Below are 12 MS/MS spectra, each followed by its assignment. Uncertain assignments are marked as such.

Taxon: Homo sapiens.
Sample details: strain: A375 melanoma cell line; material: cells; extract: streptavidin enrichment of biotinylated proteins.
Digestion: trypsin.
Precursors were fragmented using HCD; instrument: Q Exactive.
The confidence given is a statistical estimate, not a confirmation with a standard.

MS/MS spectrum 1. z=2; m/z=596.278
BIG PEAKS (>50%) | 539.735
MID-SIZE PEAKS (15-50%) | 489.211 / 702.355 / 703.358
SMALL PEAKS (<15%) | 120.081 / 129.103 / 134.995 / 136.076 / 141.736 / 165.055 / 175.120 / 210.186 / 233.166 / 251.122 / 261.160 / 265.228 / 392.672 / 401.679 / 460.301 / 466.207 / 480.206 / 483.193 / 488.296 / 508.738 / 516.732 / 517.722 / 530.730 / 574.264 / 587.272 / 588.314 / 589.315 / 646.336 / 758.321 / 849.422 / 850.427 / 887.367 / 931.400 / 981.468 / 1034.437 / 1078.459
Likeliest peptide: no reliable match

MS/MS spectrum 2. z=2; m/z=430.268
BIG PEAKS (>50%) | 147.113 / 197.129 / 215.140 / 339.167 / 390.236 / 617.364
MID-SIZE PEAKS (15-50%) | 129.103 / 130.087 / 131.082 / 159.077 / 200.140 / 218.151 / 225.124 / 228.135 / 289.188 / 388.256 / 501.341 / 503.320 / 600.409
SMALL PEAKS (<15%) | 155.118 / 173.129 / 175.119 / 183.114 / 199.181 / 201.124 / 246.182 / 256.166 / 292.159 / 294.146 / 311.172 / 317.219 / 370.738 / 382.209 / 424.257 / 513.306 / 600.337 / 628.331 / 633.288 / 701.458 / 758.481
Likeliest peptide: GTGTIIVAK
Confidence: 30%
Competing matches: KDLKDLK - 20%; KDIKDLK - 20%
Matched peaks, assuming the first: 147.113 -> y1+; 218.151 -> y2+; 129.103 -> y1-H2O+; 200.140 -> y2-H2O+; 130.087 -> y1-NH3+; 159.077 -> b2+; 131.082 -> a2+; 701.458 -> y7+; 201.124 -> y2-NH3+; 317.219 -> y3+

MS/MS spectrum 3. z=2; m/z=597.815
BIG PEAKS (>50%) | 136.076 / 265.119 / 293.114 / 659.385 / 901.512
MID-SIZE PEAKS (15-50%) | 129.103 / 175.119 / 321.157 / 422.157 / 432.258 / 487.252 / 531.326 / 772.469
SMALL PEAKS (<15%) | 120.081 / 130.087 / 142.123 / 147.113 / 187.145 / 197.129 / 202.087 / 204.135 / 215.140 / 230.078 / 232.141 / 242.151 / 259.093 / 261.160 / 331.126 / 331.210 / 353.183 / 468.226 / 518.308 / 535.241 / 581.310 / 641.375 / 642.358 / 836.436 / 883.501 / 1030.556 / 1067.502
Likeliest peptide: unidentified

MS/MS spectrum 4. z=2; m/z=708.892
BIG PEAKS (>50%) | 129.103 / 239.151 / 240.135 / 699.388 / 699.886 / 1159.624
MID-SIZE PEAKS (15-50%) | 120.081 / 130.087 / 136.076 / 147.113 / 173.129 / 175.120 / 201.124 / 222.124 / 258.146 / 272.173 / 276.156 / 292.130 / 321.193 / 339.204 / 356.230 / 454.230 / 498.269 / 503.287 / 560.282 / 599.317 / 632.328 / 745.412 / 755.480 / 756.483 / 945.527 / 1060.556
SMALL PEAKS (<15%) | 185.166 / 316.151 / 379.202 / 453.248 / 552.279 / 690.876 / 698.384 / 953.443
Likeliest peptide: no reliable match

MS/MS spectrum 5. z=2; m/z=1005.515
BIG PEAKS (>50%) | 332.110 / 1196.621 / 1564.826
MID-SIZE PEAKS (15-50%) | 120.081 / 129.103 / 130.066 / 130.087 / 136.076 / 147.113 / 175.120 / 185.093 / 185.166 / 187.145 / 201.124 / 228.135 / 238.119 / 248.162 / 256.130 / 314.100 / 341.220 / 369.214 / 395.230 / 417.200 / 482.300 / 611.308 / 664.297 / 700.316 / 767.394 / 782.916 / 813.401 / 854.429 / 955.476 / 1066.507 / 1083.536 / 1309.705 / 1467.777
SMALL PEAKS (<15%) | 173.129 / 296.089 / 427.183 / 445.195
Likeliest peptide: not identified

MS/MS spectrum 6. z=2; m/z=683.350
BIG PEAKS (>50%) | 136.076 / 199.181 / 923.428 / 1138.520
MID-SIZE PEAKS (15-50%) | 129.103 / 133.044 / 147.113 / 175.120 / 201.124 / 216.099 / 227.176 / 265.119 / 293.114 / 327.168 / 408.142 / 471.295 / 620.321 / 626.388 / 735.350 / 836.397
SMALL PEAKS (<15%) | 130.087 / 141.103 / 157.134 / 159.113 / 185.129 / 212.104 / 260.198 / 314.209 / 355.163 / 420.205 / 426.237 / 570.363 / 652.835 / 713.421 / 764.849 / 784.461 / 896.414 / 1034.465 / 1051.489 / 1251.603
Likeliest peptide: unknown

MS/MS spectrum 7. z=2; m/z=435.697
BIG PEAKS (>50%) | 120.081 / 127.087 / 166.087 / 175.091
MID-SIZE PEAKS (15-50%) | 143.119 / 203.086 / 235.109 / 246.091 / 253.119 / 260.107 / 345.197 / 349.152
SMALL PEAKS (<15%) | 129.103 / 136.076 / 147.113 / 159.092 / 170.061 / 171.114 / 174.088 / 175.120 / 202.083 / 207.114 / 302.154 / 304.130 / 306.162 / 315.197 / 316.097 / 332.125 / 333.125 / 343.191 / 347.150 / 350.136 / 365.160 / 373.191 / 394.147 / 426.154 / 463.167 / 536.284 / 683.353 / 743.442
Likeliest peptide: none found

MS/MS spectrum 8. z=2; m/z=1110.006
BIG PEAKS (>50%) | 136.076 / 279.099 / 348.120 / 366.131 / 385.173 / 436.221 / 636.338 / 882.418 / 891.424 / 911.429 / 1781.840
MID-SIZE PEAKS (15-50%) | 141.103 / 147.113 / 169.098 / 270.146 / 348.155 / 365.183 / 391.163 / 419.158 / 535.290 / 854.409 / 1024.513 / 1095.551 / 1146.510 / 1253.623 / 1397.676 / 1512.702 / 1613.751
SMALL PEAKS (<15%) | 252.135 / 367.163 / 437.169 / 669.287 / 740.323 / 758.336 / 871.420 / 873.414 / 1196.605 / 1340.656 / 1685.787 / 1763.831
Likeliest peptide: no peptide assigned

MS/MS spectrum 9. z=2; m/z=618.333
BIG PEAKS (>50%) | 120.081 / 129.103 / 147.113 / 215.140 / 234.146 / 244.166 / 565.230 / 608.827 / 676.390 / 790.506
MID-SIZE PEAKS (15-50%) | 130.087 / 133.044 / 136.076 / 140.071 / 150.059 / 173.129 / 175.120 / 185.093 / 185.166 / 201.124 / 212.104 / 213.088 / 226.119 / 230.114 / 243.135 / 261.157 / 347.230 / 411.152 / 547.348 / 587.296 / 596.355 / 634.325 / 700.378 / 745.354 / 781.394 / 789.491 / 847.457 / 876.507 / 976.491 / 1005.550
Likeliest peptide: unidentified

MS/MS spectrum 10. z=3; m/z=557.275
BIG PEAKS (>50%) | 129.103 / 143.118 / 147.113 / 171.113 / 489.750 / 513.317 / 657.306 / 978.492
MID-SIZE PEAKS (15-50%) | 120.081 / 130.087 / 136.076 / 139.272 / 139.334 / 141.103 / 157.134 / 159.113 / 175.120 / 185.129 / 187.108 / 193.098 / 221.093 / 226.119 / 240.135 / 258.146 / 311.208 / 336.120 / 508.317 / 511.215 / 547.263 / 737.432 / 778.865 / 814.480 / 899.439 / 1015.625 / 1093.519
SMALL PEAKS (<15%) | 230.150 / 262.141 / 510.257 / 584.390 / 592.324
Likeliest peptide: no confident match

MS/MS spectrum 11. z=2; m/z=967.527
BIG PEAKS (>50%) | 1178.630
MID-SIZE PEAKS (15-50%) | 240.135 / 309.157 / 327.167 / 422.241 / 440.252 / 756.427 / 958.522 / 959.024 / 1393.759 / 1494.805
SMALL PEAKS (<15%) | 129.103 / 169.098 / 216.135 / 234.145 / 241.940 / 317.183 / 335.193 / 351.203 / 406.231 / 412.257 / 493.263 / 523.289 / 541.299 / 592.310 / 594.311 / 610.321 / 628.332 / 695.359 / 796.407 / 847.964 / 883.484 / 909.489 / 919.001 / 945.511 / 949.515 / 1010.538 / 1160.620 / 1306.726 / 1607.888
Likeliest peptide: no peptide assigned

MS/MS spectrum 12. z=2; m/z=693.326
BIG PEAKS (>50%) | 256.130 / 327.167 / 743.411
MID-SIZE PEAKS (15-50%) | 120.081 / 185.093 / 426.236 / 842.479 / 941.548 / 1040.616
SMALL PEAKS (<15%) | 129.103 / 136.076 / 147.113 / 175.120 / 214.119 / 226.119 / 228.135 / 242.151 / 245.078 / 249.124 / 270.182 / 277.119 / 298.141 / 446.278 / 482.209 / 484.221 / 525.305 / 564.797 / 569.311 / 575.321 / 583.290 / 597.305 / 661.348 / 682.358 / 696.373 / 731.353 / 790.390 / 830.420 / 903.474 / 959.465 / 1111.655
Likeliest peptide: not identified